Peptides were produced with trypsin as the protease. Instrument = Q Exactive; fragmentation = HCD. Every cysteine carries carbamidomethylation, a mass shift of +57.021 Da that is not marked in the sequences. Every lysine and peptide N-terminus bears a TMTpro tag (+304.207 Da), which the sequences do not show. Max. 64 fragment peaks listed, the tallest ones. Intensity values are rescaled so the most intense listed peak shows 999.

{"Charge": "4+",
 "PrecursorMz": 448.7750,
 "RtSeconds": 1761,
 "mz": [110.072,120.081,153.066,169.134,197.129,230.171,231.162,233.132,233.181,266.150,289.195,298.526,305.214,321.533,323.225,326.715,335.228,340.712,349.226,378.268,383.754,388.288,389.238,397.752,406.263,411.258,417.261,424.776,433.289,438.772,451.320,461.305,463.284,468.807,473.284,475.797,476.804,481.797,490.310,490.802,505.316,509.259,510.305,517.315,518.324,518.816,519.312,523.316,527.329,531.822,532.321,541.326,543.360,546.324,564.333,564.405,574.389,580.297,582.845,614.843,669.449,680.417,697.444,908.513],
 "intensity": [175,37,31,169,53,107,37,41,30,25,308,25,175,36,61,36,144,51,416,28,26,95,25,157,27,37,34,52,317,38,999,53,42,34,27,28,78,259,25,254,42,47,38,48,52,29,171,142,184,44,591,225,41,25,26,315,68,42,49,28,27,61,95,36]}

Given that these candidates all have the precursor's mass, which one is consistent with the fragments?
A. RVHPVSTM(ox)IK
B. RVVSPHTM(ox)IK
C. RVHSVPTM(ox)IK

A, which is RVHPVSTM(ox)IK. Looking at matched b and y ions, we get 10 for A, 6 for B and 8 for C.

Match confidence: 99%
What each peak is: 451.320 -> y1; 564.405 -> y2; 231.162 -> b1^2; 697.444 -> b3; 349.226 -> b3^2; 397.752 -> b4^2; 298.526 -> b5^3; 490.802 -> b6^2; 541.326 -> b7^2; 614.843 -> b8^2; 543.360 -> b2-17; 680.417 -> b3-17; 340.712 -> b3-17^2; 389.238 -> b4-17^2; 438.772 -> b5-17^2; 481.797 -> b6-18^2; 532.321 -> b7-18^2; 669.449 -> a3; 169.134 -> internal PV-28; 197.129 -> internal PV; 110.072 -> Imm-H; 305.214 -> tag ion